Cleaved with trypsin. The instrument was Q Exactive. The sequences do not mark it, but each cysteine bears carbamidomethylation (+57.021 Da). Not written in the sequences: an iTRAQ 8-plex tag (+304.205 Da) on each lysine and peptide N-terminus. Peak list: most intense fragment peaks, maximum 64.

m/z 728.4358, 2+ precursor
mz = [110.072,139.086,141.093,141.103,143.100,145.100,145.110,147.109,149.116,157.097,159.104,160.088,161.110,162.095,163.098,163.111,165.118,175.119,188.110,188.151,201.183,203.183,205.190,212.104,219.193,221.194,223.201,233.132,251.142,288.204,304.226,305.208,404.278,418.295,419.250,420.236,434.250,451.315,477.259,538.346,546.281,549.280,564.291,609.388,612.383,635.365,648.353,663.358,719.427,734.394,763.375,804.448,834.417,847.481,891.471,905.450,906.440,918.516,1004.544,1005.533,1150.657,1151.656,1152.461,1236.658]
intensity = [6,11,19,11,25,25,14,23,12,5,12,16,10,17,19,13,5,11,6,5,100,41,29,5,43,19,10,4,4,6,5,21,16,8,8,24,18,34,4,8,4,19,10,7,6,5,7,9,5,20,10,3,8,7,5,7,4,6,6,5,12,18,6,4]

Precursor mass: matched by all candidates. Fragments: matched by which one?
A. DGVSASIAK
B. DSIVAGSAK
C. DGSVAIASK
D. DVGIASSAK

C - DGSVAIASK. b and y ions with a match: 6 for A, 6 for B, 10 for C and 5 for D.

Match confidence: secure
Fragment matches:
451.315,y1
538.346,y2
609.388,y3
420.236,b1
477.259,b2
564.291,b3
663.358,b4
734.394,b5
847.481,b6
918.516,b7
546.281,b3-H2O
635.365,a4
719.427,p-H2O++
305.208,cleaved tag